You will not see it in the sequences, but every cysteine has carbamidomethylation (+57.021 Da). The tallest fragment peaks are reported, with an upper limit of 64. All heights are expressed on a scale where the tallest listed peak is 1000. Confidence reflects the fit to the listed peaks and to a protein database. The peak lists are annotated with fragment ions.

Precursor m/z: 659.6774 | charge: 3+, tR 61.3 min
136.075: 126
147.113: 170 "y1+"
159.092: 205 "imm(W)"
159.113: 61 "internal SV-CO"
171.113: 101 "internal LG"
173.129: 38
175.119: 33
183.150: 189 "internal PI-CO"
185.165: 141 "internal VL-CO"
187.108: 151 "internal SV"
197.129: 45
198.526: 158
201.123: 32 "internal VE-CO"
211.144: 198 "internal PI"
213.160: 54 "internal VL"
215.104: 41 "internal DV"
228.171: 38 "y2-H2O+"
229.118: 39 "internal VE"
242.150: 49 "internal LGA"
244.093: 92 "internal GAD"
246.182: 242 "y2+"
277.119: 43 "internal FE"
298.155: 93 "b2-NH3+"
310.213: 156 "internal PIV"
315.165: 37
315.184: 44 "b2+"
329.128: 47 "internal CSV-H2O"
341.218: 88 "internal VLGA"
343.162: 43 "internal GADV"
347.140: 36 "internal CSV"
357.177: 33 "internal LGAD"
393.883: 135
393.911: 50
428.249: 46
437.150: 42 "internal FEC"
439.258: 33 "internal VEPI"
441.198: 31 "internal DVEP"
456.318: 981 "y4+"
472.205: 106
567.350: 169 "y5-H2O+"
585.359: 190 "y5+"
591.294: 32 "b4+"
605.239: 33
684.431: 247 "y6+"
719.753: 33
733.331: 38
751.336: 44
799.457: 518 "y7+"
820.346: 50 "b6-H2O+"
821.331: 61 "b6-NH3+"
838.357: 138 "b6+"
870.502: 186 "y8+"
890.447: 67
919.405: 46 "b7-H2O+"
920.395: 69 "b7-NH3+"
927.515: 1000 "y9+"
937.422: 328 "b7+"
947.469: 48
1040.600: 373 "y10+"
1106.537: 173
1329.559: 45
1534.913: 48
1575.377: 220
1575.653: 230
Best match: WKFECSVLGADVEPIVK
Match probability: 0.99
Also possible: none close
PTMs: only the fixed ones
Precursor mass error: +1.3 ppm
Cleavages seen: 12 of 16
Measured neutral mass: 1976.010 Da
Order not shown by the fragments: W1-K2, F3-E4, C5-S6, P14-I15

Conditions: The sample derives from Schistosoma mansoni. Sample conditions: material: esophageal fragment; time: adult, 45 days after mouse infection. Protein cleavage by trypsin.